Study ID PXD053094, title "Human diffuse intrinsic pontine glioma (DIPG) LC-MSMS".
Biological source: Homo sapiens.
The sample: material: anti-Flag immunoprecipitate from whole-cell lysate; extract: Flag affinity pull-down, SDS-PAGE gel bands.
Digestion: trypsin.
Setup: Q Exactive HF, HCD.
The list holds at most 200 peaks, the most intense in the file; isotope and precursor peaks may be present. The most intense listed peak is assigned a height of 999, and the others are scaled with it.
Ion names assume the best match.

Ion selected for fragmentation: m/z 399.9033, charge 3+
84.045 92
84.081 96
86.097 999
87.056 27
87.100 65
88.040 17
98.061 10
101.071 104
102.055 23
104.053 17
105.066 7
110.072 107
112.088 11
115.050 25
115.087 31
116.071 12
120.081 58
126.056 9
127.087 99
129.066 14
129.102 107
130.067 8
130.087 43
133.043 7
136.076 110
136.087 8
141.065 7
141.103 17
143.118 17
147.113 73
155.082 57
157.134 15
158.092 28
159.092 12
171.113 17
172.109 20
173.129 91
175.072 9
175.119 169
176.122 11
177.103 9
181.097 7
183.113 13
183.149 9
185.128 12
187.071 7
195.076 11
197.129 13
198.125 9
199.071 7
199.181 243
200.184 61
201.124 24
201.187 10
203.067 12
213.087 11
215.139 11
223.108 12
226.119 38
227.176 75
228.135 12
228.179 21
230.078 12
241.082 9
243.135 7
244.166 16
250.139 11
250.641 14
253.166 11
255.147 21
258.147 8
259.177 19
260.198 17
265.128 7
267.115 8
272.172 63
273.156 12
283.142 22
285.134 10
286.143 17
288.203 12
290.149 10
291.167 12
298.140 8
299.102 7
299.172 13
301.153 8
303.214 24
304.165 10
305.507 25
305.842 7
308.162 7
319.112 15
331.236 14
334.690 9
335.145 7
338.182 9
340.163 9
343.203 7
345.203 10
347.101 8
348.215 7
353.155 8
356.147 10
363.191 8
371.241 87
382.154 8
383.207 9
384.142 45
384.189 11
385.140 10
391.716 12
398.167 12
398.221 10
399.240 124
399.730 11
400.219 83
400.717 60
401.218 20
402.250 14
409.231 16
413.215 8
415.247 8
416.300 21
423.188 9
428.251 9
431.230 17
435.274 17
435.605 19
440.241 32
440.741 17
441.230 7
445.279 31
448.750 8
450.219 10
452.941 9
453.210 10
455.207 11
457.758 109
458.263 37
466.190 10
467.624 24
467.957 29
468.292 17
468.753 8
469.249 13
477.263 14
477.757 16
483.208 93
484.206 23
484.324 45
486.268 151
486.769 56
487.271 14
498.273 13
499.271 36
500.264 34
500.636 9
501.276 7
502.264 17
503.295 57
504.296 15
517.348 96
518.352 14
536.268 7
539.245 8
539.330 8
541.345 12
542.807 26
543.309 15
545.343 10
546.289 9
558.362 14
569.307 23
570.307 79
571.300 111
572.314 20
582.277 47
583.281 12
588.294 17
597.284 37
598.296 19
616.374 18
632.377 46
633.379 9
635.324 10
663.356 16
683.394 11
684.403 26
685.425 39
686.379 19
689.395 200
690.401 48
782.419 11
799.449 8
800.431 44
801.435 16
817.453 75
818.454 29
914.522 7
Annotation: 175.119 y1 | 303.214 y2 | 416.300 y3 | 517.348 y4 | 259.177 y4²⁺ | 632.377 y5 | 689.395 y6 | 345.203 y6²⁺ | 817.453 y7 | 409.231 y7²⁺ | 457.758 y8²⁺ | 305.507 y8³⁺ | 486.268 y9²⁺ | 542.807 y10²⁺ | 227.176 b2 | 158.092 y1-NH3 | 799.449 y7-H2O | 800.431 y7-NH3 | 448.750 y8-H2O²⁺ | 477.263 y9-H2O²⁺ | 477.757 y9-NH3²⁺ | 503.295 b10-H2O²⁺ | 199.181 a2 | 127.087 int. GP-CO | 143.118 int. LG-CO | 155.082 int. GP | 171.113 int. LG | 197.129 int. TI-H2O | 198.125 int. PQ-CO | 215.139 int. TI | 226.119 int. PQ | 283.142 int. GPQ | 340.163 int. GPQG | 398.167 int. PQGN(deam) | 458.263 int. N(deam)TIK | 84.045 Imm-Q-NH3 | 84.081 Imm-K-NH3 | 86.097 Imm-L/I | 101.071 Imm-Q | 112.088 Imm-R-NH3 | 87.100 Imm-L/I 13C | 176.122 y1 13C | 200.184 a2 13C | 201.187 a2 13C2 | 228.179 b2 13C | 305.842 y8³⁺ 13C | 486.769 y9²⁺ 13C | 487.271 y9²⁺ 13C2 | 518.352 y4 13C | 543.309 y10²⁺ 13C | 633.379 y5 13C | 690.401 y6 13C | 801.435 y7-NH3 13C | 818.454 y7 13C
Top candidate: ILGPQGN(deam)TIKR
Match confidence: 0.99
Alternatives: none found
Modified residues: deamidation on N7
Elemental formula: C52H92N16O16
Mass error: +0.3 ppm
Explained intensity: 53%
Bond coverage: 10 of 10
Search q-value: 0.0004
Species: Homo sapiens